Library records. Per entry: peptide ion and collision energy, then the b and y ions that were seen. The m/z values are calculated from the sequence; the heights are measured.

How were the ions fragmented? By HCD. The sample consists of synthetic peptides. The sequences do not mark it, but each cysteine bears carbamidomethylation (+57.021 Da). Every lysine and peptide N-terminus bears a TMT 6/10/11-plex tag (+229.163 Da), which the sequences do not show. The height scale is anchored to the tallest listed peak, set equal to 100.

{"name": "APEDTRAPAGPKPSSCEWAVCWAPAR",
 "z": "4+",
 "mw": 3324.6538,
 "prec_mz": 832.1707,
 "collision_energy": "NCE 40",
 "mz": [642.330, 301.207, 760.356, 175.119, 930.461, 343.209, 859.424, 895.451, 414.246, 600.325, 1116.541, 450.243, 737.381, 527.303, 799.407, 823.086, 1676.731, 1178.580, 743.377, 1027.509, 550.651, 1094.535, 1105.567, 1245.583, 694.367, 856.109, 899.478, 1051.188, 1214.099, 1405.614, 485.761, 598.317, 825.472, 909.453, 1009.159, 1066.024, 1130.054, 1198.607, 1234.126, 1492.646, 1579.678, 246.156, 569.806, 612.012, 1138.605, 1283.660],
 "I": [100, 54, 26, 24, 21, 19, 18, 18, 17, 16, 15, 14, 13, 11, 8, 8, 8, 6, 5, 5, 4, 4, 4, 4, 3, 3, 3, 3, 3, 3, 2, 2, 2, 2, 2, 2, 2, 2, 2, 2, 2, 1, 1, 1, 1, 1],
 "assignment": ["b_4", "b_1", "y_6", "y_1", "y_8", "y_3", "y_7", "y_22+++", "y_4", "y_5", "y_9", "b_6++", "b_17+++", "b_3", "b_18+++", "b_19+++", "y_14", "y_19++", "b_5", "b_24+++", "b_12+++", "y_17++", "b_17++", "y_10", "b_16+++", "b_20+++", "b_6", "b_25+++", "y_20++", "y_11", "b_7++", "b_10++", "b_12++", "b_21+++", "y_25+++", "y_16++", "y_18++", "b_18++", "b_19++", "y_12", "y_13", "y_2", "b_9++", "b_14+++", "b_9", "b_20++"]}

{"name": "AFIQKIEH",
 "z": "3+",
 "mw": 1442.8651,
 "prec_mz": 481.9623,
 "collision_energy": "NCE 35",
 "mz": [523.842, 156.077, 644.905, 580.384, 448.276, 561.360, 285.119, 301.207, 689.418, 398.203, 755.461, 442.264, 498.806, 883.520],
 "I": [100, 71, 55, 39, 25, 18, 11, 8, 6, 3, 3, 1, 1, 1],
 "assignment": ["b_5++", "y_1", "b_7++", "b_6++", "b_2", "b_3", "y_2", "b_1", "b_4", "y_3", "y_4", "y_5++", "y_6++", "y_5"]}

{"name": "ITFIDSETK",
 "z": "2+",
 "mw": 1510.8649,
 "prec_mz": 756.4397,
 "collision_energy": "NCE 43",
 "mz": [343.254, 444.302, 693.398, 477.323, 591.370, 376.276, 819.481, 808.425, 1169.625, 704.454, 606.366, 921.509, 1068.578, 906.513, 1035.556, 1136.604],
 "I": [100, 83, 64, 55, 54, 52, 46, 30, 19, 15, 14, 11, 10, 9, 8, 3],
 "assignment": ["b_1", "b_2", "y_4", "y_2", "b_3", "y_1", "b_5", "y_5", "y_8", "b_4", "y_3", "y_6", "y_7", "b_6", "b_7", "b_8"]}

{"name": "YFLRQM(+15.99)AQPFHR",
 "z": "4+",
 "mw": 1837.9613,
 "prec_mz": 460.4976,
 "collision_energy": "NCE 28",
 "mz": [556.299, 469.276, 578.313, 542.794, 642.342, 278.653, 312.178, 459.246, 175.119, 405.247, 540.302, 393.234, 156.593],
 "I": [100, 59, 48, 41, 30, 27, 27, 25, 16, 9, 6, 5, 2],
 "assignment": ["y_4", "b_5++", "b_7++", "b_6++", "b_8++", "y_4++", "y_2", "y_3", "y_1", "b_4++", "b_2", "b_1", "y_2++"]}

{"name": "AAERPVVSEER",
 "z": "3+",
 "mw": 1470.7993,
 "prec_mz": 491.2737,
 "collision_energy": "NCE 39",
 "mz": [304.162, 584.830, 175.119, 329.198, 815.426, 619.305, 649.351, 501.287, 520.236, 372.244, 486.267, 520.309, 476.793, 718.373, 301.207, 586.307, 427.258, 408.217, 433.204, 377.724, 550.788],
 "I": [100, 85, 70, 68, 61, 45, 38, 33, 33, 24, 19, 19, 14, 12, 10, 10, 7, 5, 5, 2, 2],
 "assignment": ["y_2", "b_9++", "y_1", "b_4++", "y_7", "y_5", "b_10++", "b_3", "y_4", "b_2", "y_8++", "b_8++", "b_7++", "y_6", "b_1", "y_10++", "b_6++", "y_7++", "y_3", "b_5++", "y_9++"]}

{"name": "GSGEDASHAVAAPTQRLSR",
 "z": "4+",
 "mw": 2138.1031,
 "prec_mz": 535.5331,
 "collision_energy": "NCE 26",
 "mz": [585.341, 549.823, 833.384, 675.315, 500.288, 436.249, 485.725, 746.352, 521.244, 653.871, 175.119, 560.288, 697.387, 464.770, 488.939, 606.296, 429.251, 570.778, 527.281, 641.815, 431.245, 589.303, 857.495, 732.905, 790.419, 570.296, 262.151, 287.192, 330.201],
 "I": [100, 66, 46, 45, 35, 27, 24, 22, 21, 19, 14, 12, 10, 9, 9, 9, 8, 8, 6, 6, 5, 4, 4, 3, 3, 2, 1, 1, 1],
 "assignment": ["y_11++", "y_10++", "b_7", "b_5", "y_9++", "y_12+++", "b_8++", "b_6", "b_9++", "y_12++", "y_1", "b_4", "y_13++", "y_8++", "y_14+++", "b_11++", "y_7++", "b_10++", "y_15+++", "b_12++", "b_3", "y_17+++", "y_7", "y_14++", "y_15++", "y_16+++", "y_2", "b_1", "y_5++"]}

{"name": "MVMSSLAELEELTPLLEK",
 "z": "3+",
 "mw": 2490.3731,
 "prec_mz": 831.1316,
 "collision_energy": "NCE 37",
 "mz": [828.539, 1078.547, 618.402, 376.276, 505.318, 949.505, 878.468, 929.587, 765.384, 731.486, 1191.631, 414.773, 591.320, 460.279, 678.352, 1320.674, 1449.717, 1042.671, 361.211, 465.297, 1171.714, 1300.756],
 "I": [100, 58, 31, 30, 30, 30, 28, 25, 24, 13, 11, 10, 10, 9, 7, 7, 7, 5, 4, 3, 3, 2],
 "assignment": ["y_5", "b_8", "y_3", "y_1", "y_2", "b_7", "b_6", "y_6", "b_5", "y_4", "b_9", "y_5++", "b_3", "b_2", "b_4", "b_10", "b_11", "y_7", "b_1", "y_6++", "y_8", "y_9"]}